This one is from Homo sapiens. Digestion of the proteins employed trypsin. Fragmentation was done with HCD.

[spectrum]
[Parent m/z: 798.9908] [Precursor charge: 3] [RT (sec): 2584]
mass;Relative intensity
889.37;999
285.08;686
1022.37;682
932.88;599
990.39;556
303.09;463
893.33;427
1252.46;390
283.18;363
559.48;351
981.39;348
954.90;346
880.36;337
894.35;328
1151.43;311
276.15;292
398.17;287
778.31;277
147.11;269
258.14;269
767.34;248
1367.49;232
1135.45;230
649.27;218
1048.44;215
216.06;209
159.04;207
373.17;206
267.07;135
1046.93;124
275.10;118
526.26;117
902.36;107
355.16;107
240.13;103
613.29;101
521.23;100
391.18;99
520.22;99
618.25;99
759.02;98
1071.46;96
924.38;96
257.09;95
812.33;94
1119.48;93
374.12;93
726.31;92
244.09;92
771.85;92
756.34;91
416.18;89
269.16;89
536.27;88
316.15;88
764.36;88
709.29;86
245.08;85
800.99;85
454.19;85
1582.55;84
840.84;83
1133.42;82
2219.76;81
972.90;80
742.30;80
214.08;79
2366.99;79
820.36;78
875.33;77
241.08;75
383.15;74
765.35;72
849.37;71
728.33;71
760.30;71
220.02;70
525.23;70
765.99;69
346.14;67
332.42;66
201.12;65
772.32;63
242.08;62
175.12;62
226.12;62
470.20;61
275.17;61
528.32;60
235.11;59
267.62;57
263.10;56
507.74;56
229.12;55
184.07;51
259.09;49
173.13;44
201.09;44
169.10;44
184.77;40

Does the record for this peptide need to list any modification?
Yes, the peptide carries carbamylation on the N-terminus and deamidation on N1.

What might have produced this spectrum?
1. (carb)-N(deam)GSLDSPGKQDTEEDEEEDEK 99%

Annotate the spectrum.
147.11 = y1, 159.04 = b1, 173.13 = SL-CO internal, 201.12 = SL internal, 216.06 = b2, 229.12 = LD internal, 241.08 = EE-H2O internal, 244.09 = QD internal, 245.08 = ED internal, 258.14 = y2-H2O, 259.09 = EE internal, 275.10 = a3, 276.15 = y2, 283.18 = PGK internal, 285.08 = b3-H2O, 303.09 = b3, 316.15 = SLD internal, 373.17 = y3-H2O, 374.12 = EED internal, 391.18 = y3, 398.17 = b4-H2O, 416.18 = b4, 520.22 = y4, 526.26 = PGKQD internal, 649.27 = y5, 760.30 = y6-H2O, 772.32 = b8, 778.31 = y6, 812.33 = y13(2+), 840.84 = y14(2+), 875.33 = y7-H2O, 880.36 = y15-H2O(2+), 889.37 = y15(2+), 893.33 = y7, 924.38 = y16-NH3(2+), 932.88 = y16(2+), 981.39 = y17-H2O(2+), 990.39 = y17(2+), 1022.37 = y8, 1046.93 = y18(2+), 1133.42 = y9-H2O, 1151.43 = y9, 1252.46 = y10, 1367.49 = y11

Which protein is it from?
Nuclear migration protein nudC (NUDC, Q9Y266), residues 134 to 154.

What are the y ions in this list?
y1, y2, y3, y4, y5, y6, y7, y8, y9, y10, y11, y13, y14, y15, y16, y17 and y18.

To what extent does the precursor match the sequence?
From the calculated m/z, 798.9895, an error of +1.6 ppm follows.

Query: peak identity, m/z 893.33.
m/z 893.33 is y7: the last 7 residues (DEEEDEK), charge 1+.